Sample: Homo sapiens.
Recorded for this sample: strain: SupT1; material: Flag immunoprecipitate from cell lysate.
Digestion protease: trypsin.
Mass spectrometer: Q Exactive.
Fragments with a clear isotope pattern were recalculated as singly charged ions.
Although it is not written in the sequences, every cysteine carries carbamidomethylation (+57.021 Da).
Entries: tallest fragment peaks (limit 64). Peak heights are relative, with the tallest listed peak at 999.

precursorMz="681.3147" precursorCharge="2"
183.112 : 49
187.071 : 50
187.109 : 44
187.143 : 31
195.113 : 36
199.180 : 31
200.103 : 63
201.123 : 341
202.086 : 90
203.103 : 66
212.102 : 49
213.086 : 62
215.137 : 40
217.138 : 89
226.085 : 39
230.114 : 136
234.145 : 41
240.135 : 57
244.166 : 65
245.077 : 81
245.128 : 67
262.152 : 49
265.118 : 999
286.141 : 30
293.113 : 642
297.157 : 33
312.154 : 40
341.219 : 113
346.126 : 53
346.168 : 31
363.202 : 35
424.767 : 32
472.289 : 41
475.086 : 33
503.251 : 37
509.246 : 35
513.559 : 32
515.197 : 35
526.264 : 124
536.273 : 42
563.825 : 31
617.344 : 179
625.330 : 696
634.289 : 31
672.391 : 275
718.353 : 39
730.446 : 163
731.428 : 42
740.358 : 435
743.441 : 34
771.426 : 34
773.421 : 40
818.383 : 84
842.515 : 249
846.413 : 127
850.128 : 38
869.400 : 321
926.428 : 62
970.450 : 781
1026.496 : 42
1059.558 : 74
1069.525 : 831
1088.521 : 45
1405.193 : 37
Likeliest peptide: YEVTEDVYTSR
Confidence in the match: 99%
Modified residues: none
Monoisotopic mass: 1360.6147 Da
Cleavages seen: 8 of 10
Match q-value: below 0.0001
Species: Homo sapiens
Measured neutral mass: 1360.615 Da
Stretches of unproven order: Y1-E2, S10-R11
Peak annotations:
mz,ion
183.112,int VT-18
201.123,int VT
245.077,int ED
245.128,y2-17
262.152,y2
265.118,a2
293.113,b2
346.126,int TED
346.168,y3-17
363.202,y3
509.246,y4-17
526.264,y4
625.330,y5
740.358,y6
869.400,y7
970.450,y8
1069.525,y9